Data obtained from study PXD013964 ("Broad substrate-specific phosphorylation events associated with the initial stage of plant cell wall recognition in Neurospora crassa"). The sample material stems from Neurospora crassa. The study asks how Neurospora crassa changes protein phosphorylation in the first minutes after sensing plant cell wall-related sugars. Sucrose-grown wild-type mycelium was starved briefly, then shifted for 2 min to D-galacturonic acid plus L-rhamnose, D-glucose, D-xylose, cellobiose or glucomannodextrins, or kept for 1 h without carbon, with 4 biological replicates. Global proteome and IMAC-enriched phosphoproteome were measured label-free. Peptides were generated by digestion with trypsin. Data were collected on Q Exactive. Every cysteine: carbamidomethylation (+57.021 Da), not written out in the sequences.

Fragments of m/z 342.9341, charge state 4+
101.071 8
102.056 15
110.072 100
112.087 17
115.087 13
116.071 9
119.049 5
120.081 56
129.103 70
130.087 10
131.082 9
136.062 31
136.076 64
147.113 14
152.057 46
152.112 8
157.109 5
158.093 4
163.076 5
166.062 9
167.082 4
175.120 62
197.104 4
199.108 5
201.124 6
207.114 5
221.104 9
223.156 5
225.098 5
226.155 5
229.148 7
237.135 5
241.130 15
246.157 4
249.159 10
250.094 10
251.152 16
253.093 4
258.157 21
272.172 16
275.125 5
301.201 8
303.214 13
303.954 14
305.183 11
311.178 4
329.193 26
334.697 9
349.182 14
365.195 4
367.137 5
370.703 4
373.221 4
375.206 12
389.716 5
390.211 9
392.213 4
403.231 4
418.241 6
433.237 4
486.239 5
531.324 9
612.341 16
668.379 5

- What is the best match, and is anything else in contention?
  TRAPM(+15.99)QHIDRK [0.99]

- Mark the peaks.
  [(101.071, "immonium Q"), (110.072, "immonium H"), (112.087, "immonium R-NH3"), (129.103, "y1-H2O"), (130.087, "y1-NH3"), (147.113, "y1"), (152.112, "y2^2+"), (241.130, "b2-NH3"), (258.157, "b2"), (301.201, "a3"), (303.214, "y2"), (311.178, "b3-H2O"), (329.193, "b3"), (334.697, "y5^2+"), (389.716, "y6-H2O^2+"), (390.211, "y6-NH3^2+"), (418.241, "y3"), (531.324, "y4"), (668.379, "y5")]

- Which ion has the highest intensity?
  The ion immonium H gives the peak at m/z 110.072; it corresponds to the immonium ion of histidine.

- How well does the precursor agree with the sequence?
  The error is -1.4 ppm relative to the theoretical m/z of 342.9346.

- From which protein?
  Globin-sensor domain-containing protein (NCU07352, V5IR89), residues 12 to 22.